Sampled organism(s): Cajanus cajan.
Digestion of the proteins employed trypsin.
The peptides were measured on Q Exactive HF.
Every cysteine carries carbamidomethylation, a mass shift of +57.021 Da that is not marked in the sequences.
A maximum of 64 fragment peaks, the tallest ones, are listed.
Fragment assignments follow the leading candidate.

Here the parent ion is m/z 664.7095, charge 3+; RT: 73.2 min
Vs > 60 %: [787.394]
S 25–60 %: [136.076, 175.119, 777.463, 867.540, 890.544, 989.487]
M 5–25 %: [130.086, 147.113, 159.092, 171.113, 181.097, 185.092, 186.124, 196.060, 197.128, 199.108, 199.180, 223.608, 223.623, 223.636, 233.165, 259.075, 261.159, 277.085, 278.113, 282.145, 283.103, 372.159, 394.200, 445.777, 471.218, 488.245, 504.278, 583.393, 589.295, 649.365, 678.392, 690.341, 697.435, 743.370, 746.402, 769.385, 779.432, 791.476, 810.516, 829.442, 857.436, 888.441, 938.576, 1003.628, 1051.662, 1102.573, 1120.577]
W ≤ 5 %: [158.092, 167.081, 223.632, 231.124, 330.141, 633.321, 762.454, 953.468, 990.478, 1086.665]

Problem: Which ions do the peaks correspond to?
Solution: y1 175.119, y4 488.245, y5 589.295, y6 690.341, y7 787.394, y7 2+ 394.200, y8 888.441, y9 989.487, y10 1102.573, b6 678.392, b7 777.463, b8 890.544, b8 2+ 445.777, b9 1003.628, y1-NH3 158.092, y4-NH3 471.218, y7-H2O 769.385, b10-H2O 1086.665, int(GI) 171.113, int(TP-H2O) 181.097, int(TP) 199.108

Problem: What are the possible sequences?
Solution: KHGIELVLLTTPTTPTDR, probability 0.99

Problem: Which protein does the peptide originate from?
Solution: Uncharacterized protein (KK1_000986, A0A151SJ21), residues 152 to 169.

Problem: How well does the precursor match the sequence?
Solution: The deviation from the calculated m/z of 664.7090 is +0.8 ppm.